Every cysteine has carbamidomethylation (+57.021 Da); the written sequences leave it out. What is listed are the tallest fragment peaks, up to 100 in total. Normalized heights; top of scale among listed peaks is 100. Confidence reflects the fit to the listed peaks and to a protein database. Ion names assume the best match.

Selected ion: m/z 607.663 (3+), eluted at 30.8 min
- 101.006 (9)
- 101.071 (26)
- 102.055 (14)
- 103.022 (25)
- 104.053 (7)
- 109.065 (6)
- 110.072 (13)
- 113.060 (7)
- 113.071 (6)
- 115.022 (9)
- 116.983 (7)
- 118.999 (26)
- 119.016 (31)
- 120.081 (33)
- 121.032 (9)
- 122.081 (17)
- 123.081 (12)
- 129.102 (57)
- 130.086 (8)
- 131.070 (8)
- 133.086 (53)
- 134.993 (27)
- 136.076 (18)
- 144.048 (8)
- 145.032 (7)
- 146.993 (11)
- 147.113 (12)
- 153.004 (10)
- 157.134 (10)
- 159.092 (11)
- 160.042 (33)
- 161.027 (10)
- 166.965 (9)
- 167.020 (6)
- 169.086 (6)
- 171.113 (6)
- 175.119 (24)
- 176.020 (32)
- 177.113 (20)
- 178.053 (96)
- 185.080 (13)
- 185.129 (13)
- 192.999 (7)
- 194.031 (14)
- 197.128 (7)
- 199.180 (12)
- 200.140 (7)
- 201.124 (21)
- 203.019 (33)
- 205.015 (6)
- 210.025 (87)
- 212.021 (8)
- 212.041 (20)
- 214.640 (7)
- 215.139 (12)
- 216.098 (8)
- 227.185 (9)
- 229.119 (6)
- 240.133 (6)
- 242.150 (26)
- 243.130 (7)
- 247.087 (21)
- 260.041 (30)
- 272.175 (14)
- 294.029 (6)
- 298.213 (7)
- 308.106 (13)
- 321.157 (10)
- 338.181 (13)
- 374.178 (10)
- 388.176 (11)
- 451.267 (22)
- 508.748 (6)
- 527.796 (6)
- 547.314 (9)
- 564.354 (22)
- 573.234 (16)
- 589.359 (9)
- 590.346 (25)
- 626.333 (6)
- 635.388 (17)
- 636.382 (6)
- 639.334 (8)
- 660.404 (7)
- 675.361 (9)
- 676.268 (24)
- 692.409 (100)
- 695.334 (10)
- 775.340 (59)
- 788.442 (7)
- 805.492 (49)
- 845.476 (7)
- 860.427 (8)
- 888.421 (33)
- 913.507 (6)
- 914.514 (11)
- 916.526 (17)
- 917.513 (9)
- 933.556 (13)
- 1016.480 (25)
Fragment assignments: y(1) +R = 175.119; y(2) +Y = 338.181; y(3) +I = 451.267; y(4) +L = 564.354; y(5) +A = 635.388; y(6) +G = 692.409; y(7) +L = 805.492; y(8) +Q = 933.556; b(5) = 676.268; b(6) +V = 775.340; b(6)++ = 388.176; b(7) +L = 888.421; b(8) +Q = 1016.480; b(8)++ = 508.748; y(2)-NH3 = 321.157; y(4)-NH3 = 547.314; y(8)-NH3 = 916.526; a(7) = 860.427; internal-LGA = 242.150; internal-ALI = 298.213; imm. Q = 101.071; imm. E = 102.055; imm. Y = 136.076
Interpretation: CTREEVLQLGALIYR
Match confidence: 0.99
Modifications: only the fixed ones | Molecular formula: C79H133N23O24S | Matched intensity: 32% | Backbone bonds with an ion: 10 of 14 | Protein: Unconventional myosin-VIIa (Myo7a, P97479) | Protein positions: 2029-2043 | Species: Mus musculus | Neutral mass: 1819.967 Da | Order taken from the database: C1-E5

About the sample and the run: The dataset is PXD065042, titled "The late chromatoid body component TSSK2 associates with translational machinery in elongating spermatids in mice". Organism of origin: Mus musculus. Experimental condition: strain: C57BL/6; material: testis lysate; treatment: anti-TSSK2 immunoprecipitation; extract: co-immunoprecipitation on Protein G beads. The peptides result from digestion with trypsin. Fragment spectra were generated by HCD and measured on Q Exactive HF.